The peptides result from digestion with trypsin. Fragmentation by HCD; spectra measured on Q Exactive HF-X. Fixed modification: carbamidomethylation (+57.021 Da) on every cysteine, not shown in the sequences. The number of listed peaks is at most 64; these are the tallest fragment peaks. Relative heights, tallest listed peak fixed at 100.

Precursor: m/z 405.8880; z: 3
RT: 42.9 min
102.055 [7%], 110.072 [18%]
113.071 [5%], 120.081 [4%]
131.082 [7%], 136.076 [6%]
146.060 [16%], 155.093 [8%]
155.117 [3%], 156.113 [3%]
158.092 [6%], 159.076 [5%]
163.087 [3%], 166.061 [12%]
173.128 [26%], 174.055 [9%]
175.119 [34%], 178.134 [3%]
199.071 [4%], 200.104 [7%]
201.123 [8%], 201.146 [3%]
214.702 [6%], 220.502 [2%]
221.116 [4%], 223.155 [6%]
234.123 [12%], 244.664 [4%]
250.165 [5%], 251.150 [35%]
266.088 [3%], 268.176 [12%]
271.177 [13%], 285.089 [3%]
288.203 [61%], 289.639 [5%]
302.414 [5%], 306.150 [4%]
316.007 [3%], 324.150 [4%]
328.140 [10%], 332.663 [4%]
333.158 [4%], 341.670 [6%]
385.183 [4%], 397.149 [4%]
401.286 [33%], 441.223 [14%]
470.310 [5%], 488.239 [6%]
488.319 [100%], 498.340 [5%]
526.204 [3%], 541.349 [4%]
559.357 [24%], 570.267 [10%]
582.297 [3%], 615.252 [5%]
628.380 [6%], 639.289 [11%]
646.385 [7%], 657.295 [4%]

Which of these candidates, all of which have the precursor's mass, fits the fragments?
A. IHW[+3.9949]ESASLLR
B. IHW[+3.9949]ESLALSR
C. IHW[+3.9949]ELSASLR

The answer is A.

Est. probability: 90%
Ion assignments: 488.319 [y4] | 288.203 [y2] | 251.150 [b2] | 175.119 [y1] | 401.286 [y3] | 173.128 [int(SL-CO)] | 559.357 [y5] | 110.072 [immonium H] | 441.223 [b3] | 271.177 [y2-NH3] | 639.289 [b5-H2O] | 570.267 [b4] | 328.140 [int(HW[+3.9949])] | 201.123 [int(SL)] | 646.385 [y6] | 131.082 [int(SA-CO)] | 102.055 [immonium E] | 223.155 [a2] | 158.092 [y1-NH3] | 628.380 [y6-H2O] | 470.310 [y4-H2O] | 159.076 [int(SA)] | 221.116 [b3^2] | 244.664 [y4^2] | 657.295 [b5] | 541.349 [y5-H2O] | 201.146 [y3^2]